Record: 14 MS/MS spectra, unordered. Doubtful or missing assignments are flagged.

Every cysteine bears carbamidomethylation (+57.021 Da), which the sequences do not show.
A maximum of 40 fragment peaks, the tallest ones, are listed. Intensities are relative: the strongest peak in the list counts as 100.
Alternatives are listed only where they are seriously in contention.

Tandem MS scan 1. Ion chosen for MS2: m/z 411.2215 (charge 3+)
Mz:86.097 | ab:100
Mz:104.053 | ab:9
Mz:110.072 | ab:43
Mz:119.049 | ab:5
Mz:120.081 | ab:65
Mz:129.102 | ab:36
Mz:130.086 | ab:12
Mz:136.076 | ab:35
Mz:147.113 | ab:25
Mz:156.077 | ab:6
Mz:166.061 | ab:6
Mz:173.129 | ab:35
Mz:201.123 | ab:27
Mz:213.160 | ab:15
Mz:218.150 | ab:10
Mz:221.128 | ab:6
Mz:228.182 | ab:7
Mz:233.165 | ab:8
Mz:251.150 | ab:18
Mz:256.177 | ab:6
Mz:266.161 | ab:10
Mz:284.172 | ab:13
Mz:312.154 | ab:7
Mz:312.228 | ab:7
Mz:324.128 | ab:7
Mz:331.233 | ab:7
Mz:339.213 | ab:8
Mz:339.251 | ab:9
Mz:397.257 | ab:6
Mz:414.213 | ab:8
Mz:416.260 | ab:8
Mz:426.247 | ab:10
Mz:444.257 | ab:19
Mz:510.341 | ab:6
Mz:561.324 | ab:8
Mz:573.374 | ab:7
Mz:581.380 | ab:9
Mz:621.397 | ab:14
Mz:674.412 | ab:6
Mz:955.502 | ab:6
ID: YLHLENMLAK (99%)
Monoisotopic mass: 1230.6431 Da; Precursor error: -0.3 ppm; Organism: Nematostella vectensis
Peak annotations:
147.113	y1
218.150	y2
331.233	y3
955.502	y8
414.213	b3
129.102	y1-H2O
130.086	y1-NH3
201.123	y2-NH3
251.150	internal LH
86.097	immonium L/I
104.053	immonium M
110.072	immonium H
136.076	immonium Y

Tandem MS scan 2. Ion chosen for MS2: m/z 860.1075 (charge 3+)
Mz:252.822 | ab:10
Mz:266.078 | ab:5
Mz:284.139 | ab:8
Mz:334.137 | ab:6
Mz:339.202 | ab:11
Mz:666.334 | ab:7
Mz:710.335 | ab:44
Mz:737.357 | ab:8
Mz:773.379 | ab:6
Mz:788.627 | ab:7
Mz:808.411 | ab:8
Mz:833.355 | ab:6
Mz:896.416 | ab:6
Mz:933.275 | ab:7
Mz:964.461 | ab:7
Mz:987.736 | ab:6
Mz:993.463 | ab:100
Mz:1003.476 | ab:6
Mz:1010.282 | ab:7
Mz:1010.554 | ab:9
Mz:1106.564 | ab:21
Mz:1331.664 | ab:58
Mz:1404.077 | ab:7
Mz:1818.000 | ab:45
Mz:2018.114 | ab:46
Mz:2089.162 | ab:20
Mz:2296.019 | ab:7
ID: FADLVSSAETLLPQLPWPSSYEK (90%)
Monoisotopic mass: 2577.3003 Da; Precursor error: +0.2 ppm; Organism: Nematostella vectensis
Peak annotations:
710.335	y6
896.416	y7
993.463	y8
1106.564	y9
1331.664	y11
666.334	y11++
334.137	b3
773.379	b8-H2O
1003.476	b10-H2O
284.139	internal PW
339.202	internal LPQ

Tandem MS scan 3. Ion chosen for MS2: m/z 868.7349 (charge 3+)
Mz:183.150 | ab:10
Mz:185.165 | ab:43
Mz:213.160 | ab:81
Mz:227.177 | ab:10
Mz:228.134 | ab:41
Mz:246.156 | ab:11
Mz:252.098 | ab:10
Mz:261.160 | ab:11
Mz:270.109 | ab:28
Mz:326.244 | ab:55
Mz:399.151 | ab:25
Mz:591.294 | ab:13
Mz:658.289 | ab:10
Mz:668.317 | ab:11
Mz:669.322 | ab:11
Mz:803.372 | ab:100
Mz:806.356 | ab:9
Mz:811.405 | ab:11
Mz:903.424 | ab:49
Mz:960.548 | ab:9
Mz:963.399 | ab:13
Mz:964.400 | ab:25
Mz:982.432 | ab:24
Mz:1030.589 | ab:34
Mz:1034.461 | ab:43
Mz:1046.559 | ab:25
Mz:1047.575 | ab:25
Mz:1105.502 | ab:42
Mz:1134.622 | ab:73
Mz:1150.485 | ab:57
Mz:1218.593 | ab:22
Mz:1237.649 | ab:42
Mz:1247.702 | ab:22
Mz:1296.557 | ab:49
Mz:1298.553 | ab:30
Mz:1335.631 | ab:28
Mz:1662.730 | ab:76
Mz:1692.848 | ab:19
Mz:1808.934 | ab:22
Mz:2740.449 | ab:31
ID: (ac)-ASSEQQSADQQLALAMAYSNAYSK (60%)
Peak annotations:
669.322	y6
903.424	y8
1034.461	y9
1105.502	y10
1218.593	y11
270.109	b3-H2O
399.151	b4-H2O
1298.553	b12-NH3

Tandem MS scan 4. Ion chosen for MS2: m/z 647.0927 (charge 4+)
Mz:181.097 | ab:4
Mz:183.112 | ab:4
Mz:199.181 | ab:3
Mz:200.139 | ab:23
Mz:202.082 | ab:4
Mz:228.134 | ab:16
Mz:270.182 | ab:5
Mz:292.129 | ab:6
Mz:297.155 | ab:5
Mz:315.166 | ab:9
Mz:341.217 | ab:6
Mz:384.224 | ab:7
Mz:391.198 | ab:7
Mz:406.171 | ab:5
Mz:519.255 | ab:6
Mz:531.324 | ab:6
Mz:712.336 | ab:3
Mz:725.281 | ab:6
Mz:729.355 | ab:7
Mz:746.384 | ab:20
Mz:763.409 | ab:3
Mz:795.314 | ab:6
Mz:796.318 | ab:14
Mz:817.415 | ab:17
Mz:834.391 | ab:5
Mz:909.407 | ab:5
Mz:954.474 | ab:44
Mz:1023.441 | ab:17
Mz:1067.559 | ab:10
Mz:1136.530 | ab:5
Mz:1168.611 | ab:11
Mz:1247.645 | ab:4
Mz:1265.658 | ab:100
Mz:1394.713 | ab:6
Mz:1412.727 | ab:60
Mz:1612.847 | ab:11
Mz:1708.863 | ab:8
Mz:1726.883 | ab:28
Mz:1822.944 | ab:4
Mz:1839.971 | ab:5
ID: NLYQNIINSIFPTIHGNDEVKR (99%)
Monoisotopic mass: 2584.3398 Da; Precursor error: +0.7 ppm; Organism: Nematostella vectensis
Peak annotations:
531.324	y4
817.415	y7
954.474	y8
1067.559	y9
1168.611	y10
1265.658	y11
1412.727	y12
763.409	y13++
1612.847	y14
1726.883	y15
1839.971	y16
228.134	b2
391.198	b3
519.255	b4
746.384	b6
315.166	y5-NH3++
1247.645	y11-H2O
1394.713	y12-H2O
1708.863	y15-H2O
1822.944	y16-NH3
729.355	b6-NH3
200.139	a2
202.082	internal NS
292.129	internal YQ
341.217	internal NII
406.171	internal YQN

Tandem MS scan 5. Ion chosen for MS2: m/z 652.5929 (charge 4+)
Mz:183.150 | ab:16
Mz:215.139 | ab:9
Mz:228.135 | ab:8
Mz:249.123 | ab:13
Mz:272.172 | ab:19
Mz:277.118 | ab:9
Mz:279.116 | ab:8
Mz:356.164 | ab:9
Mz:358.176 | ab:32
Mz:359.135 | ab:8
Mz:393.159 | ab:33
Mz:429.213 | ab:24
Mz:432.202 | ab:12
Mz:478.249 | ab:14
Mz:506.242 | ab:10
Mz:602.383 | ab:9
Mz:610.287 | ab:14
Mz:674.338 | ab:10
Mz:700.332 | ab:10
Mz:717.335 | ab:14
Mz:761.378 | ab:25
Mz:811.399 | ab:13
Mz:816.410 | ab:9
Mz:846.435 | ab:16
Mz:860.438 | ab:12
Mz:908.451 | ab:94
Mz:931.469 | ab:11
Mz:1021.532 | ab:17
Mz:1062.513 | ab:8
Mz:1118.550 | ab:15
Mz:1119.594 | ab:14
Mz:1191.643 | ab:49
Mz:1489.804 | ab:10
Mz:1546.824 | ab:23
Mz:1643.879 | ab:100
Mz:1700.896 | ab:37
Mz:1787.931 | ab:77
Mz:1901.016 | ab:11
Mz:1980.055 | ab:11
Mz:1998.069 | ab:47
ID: EFVAYPLSGPGGQIAVLPHNKPCR (98%)
Monoisotopic mass: 2606.3428 Da; Precursor error: -0.1 ppm; Organism: Nematostella vectensis
Peak annotations:
432.202	y3
674.338	y5
811.399	y6
908.451	y7
1021.532	y8
1191.643	y10
1489.804	y13
1546.824	y14
1643.879	y15
1700.896	y16
1787.931	y17
1901.016	y18
1998.069	y19
277.118	b2
610.287	b5
1118.550	b11
1980.055	y19-H2O
358.176	b3-H2O
429.213	b4-H2O
249.123	a2

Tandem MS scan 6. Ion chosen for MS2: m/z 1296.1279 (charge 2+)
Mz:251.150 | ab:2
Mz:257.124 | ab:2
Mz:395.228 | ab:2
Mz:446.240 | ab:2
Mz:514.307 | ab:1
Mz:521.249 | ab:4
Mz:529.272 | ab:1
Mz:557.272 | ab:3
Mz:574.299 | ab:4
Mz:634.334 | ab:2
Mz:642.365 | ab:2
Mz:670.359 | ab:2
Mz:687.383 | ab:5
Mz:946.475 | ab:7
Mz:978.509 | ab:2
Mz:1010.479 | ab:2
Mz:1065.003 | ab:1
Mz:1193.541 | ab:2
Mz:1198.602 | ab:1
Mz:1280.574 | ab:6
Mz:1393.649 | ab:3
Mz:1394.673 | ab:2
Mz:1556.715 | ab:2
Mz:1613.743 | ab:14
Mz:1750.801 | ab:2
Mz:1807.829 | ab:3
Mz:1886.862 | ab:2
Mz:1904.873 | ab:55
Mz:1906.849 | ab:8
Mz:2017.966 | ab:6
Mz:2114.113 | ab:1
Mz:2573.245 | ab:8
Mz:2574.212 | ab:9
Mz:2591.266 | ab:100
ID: LGFQQLPGHGYLSSCPTNLGTGMR (99%)
Monoisotopic mass: 2590.2421 Da; Precursor error: -0.3 ppm
Peak annotations:
521.249	y5
634.334	y6
946.475	y9
1193.541	y11
1280.574	y12
1393.649	y13
1556.715	y14
1613.743	y15
1750.801	y16
1807.829	y17
1904.873	y18
2017.966	y19
446.240	b4
574.299	b5
687.383	b6
978.509	b9
1198.602	b11
1886.862	y18-H2O
1065.003	y20-NH3++
557.272	b5-NH3
670.359	b6-NH3
2591.266	parent
257.124	internal QQ

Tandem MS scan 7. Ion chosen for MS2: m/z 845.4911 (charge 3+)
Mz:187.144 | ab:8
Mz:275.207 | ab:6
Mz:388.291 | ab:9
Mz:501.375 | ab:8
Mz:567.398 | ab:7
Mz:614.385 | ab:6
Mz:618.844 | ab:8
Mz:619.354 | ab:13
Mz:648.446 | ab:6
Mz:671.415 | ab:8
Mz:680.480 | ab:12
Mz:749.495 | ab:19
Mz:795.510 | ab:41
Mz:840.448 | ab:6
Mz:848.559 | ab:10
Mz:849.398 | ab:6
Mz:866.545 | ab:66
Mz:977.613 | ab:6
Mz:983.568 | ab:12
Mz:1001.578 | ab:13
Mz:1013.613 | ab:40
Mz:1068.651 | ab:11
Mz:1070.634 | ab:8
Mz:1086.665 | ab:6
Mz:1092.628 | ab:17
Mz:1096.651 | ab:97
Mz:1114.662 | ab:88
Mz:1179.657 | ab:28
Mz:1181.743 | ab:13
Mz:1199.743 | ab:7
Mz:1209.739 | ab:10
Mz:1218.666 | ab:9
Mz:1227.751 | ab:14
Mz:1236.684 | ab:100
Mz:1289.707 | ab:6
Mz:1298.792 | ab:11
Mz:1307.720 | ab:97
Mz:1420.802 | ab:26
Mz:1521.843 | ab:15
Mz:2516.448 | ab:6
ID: IRAILLDAFTIAGSDEVTFILKK (99%)
Monoisotopic mass: 2533.4520 Da; Precursor error: -0.2 ppm; Organism: Nematostella vectensis
Peak annotations:
275.207	y2
388.291	y3
501.375	y4
648.446	y5
749.495	y6
848.559	y7
1092.628	y9
1179.657	y10
1236.684	y11
618.844	y11++
1307.720	y12
1420.802	y13
1521.843	y14
567.398	b5
680.480	b6
795.510	b7
866.545	b8
1013.613	b9
1114.662	b10
1227.751	b11
1298.792	b12
1218.666	y11-H2O
1289.707	y12-H2O
1096.651	b10-H2O
1209.739	b11-H2O
1086.665	a10
1199.743	a11

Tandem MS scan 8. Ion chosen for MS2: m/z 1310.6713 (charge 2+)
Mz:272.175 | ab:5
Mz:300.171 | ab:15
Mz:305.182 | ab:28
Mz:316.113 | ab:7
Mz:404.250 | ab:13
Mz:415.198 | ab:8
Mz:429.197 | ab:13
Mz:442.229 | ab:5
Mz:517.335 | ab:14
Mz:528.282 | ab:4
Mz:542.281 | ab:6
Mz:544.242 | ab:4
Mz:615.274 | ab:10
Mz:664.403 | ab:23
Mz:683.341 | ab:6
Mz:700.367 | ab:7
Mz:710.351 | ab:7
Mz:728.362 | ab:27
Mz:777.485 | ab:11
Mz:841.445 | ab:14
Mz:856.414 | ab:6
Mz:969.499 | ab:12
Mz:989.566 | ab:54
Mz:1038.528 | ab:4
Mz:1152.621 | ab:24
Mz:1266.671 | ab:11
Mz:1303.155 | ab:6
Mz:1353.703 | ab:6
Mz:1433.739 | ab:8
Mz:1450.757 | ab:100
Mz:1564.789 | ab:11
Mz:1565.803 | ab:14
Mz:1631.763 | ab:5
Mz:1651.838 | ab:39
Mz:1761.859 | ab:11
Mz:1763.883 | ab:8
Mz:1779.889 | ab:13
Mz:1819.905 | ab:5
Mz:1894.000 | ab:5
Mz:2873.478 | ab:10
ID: IWLDEALQSNPSNYPDIFLVGTK (98%)
Monoisotopic mass: 2619.3221 Da; Precursor error: +2.3 ppm; Organism: Nematostella vectensis
Peak annotations:
305.182	y3
404.250	y4
517.335	y5
664.403	y6
777.485	y7
989.566	y9
1152.621	y10
1266.671	y11
1353.703	y12
1450.757	y13
1564.789	y14
1651.838	y15
1779.889	y16
300.171	b2
528.282	b4
728.362	b6
841.445	b7
969.499	b8
1631.763	b14
1433.739	y13-NH3
710.351	b6-H2O
1038.528	b9-H2O
272.175	a2
700.367	a6
316.113	internal DEA
415.198	internal WLD
429.197	internal LDEA
442.229	internal EALQ
544.242	internal WLDE
1565.803	y14 isotope

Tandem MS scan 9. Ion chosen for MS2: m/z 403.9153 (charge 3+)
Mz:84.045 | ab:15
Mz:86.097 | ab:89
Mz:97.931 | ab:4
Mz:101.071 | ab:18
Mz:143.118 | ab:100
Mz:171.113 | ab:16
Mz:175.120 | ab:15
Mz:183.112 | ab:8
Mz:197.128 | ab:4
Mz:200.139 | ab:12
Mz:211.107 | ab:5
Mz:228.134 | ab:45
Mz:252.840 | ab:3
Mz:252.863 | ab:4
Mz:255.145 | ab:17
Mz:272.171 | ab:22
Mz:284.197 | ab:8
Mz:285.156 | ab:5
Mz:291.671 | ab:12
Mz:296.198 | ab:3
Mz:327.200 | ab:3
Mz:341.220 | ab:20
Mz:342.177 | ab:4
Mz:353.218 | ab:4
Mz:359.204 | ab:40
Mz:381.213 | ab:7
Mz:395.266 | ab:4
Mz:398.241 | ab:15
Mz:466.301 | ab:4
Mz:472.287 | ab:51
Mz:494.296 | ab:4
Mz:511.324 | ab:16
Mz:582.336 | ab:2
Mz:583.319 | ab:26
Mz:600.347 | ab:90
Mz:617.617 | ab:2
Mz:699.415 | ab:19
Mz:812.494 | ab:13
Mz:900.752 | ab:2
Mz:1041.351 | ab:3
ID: GILNLVQISPR (99%)
Monoisotopic mass: 1208.7241 Da; Precursor error: -0.0 ppm; Organism: Nematostella vectensis
Peak annotations:
175.120	y1
272.171	y2
359.204	y3
472.287	y4
600.347	y5
699.415	y6
812.494	y7
171.113	b2
284.197	b3
398.241	b4
511.324	b5
255.145	y2-NH3
342.177	y3-NH3
228.134	y4-NH3++
582.336	y5-H2O
583.319	y5-NH3
291.671	y5-H2O++
381.213	b4-NH3
494.296	b5-NH3
143.118	a2
327.200	internal NLV
341.220	internal ILN
84.045	immonium Q-NH3
86.097	immonium L/I
101.071	immonium Q

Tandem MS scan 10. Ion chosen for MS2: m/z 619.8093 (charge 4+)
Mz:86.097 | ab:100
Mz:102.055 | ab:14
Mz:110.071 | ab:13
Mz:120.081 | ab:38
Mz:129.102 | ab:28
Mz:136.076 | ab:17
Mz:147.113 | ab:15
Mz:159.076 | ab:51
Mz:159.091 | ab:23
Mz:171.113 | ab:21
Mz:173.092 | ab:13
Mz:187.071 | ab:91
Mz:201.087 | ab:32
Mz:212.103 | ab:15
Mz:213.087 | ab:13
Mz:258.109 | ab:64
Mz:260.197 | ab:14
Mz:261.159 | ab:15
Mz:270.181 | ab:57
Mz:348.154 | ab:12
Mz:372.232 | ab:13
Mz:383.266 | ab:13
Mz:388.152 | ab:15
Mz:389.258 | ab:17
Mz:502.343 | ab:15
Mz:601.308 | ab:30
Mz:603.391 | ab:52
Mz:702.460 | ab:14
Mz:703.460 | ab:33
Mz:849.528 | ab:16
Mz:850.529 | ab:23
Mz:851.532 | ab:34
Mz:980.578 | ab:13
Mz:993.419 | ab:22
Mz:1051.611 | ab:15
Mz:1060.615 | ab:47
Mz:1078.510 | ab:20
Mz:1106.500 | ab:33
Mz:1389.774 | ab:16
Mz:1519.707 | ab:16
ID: SGPFHEHSNILWNISGVPNWGK (60%)
Peak annotations:
147.113	y1
601.308	y5
993.419	b9
1106.500	b10
1519.707	b13
129.102	y1-H2O
1078.510	a10
86.097	immonium L/I
102.055	immonium E
110.071	immonium H
120.081	immonium F
159.091	immonium W

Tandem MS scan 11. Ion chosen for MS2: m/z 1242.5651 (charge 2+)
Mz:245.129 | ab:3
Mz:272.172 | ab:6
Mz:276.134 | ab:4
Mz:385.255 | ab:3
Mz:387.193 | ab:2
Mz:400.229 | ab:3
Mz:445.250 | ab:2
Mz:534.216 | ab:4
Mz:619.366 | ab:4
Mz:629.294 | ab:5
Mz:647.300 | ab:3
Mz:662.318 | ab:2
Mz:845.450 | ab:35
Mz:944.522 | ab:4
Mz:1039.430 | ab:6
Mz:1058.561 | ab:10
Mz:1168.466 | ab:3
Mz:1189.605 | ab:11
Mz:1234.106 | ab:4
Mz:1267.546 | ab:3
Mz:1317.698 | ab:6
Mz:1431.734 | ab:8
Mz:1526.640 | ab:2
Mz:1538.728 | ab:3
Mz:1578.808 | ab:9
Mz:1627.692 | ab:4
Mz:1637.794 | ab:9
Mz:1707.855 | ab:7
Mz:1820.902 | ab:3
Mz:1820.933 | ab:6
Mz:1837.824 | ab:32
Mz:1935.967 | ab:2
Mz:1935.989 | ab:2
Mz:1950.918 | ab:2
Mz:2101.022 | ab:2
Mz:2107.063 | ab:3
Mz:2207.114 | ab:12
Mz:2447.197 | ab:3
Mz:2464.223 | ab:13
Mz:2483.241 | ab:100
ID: SDSPFLPITCVVEGNETDDFNK (90%)
Monoisotopic mass: 2483.1162 Da; Precursor error: -0.2 ppm; Organism: Nematostella vectensis
Peak annotations:
1039.430	y9
1168.466	y10
1267.546	y11
1526.640	y13
1627.692	y14
1837.824	y16
1950.918	y17
534.216	b5
647.300	b6
629.294	b6-H2O

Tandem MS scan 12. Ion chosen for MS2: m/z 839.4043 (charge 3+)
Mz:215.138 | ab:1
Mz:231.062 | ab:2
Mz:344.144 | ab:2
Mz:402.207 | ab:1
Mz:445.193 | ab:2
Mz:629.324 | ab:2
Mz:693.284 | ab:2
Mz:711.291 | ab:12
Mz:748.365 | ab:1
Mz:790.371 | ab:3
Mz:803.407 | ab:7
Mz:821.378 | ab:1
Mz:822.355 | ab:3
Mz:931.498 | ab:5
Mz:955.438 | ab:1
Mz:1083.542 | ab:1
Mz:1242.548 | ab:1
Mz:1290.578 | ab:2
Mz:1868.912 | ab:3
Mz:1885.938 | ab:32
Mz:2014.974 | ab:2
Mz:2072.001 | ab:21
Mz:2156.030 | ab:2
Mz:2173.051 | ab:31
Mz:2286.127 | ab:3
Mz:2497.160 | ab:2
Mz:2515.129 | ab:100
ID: DDITGEPLTQREDDKPETVMAR (90%)
Monoisotopic mass: 2515.1860 Da; Precursor error: +2.0 ppm; Organism: Nematostella vectensis
Peak annotations:
803.407	y7
402.207	y7++
931.498	y8
1290.578	y11
1885.938	y16
2014.974	y17
2072.001	y18
2173.051	y19
2286.127	y20
231.062	b2
344.144	b3
445.193	b4
1868.912	y16-NH3
2156.030	y19-NH3
215.138	internal IT

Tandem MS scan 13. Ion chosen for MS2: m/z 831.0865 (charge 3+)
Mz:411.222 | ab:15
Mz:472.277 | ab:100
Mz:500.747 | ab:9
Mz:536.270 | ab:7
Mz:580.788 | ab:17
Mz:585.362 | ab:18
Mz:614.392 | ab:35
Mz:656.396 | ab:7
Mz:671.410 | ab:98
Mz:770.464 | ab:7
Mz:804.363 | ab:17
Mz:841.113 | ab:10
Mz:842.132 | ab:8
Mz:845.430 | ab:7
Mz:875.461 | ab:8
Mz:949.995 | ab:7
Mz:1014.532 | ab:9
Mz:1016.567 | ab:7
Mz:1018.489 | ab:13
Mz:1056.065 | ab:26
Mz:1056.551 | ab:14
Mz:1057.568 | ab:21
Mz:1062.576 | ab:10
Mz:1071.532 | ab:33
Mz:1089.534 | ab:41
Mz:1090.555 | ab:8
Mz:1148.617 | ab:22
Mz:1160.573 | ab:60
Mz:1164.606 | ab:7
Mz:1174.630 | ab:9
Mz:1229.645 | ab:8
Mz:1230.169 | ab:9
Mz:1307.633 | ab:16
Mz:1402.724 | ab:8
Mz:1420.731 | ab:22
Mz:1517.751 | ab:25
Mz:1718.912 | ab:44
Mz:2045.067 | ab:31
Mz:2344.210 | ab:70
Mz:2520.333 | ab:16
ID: RGDEFAQTLAAFINEQDIPDLK (90%)
Monoisotopic mass: 2490.2391 Da; Precursor error: -0.6 ppm; Organism: Nematostella vectensis
Peak annotations:
472.277	y4
585.362	y5
1071.532	y9
536.270	y9++
1402.724	y12
804.363	b7
1018.489	b9
1089.534	b10
1160.573	b11
580.788	b11++
1307.633	b12
1420.731	b13
500.747	b9-H2O++
1517.751	b14-NH3

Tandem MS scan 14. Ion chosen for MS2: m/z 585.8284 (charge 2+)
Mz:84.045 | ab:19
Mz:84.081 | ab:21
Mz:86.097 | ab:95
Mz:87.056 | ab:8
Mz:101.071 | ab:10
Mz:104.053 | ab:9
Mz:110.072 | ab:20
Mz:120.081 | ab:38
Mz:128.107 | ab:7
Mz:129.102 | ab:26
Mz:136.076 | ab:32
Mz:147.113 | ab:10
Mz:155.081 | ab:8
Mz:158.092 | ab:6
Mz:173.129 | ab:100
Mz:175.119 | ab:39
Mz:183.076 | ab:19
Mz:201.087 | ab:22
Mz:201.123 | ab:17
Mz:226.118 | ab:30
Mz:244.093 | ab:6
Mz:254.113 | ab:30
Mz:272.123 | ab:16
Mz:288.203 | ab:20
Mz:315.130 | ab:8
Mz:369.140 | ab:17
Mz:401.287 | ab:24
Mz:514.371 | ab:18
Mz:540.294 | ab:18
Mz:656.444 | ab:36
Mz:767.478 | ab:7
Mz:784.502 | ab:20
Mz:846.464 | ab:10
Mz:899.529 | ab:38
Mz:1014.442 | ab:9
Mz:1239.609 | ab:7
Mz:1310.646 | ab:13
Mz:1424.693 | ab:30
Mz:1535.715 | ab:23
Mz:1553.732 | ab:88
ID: (ac)-GTADQAALLLR (99%)
Monoisotopic mass: 1169.6404 Da; Precursor error: +1.5 ppm; Organism: Nematostella vectensis
Peak annotations:
175.119	y1
288.203	y2
401.287	y3
514.371	y4
656.444	y6
784.502	y7
899.529	y8
201.087	b2
272.123	b3
158.092	y1-NH3
767.478	y7-NH3
183.076	b2-H2O
254.113	b3-H2O
369.140	b4-H2O
244.093	internal DQ
315.130	internal ADQ
84.045	immonium Q-NH3
86.097	immonium L/I
101.071	immonium Q

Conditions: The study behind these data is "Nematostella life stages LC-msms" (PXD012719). The sample was taken from Nematostella vectensis. enzyme=trypsin. MS instrument: Q Exactive. Where isotope peaks gave a fragment's charge, it was converted to its singly charged m/z.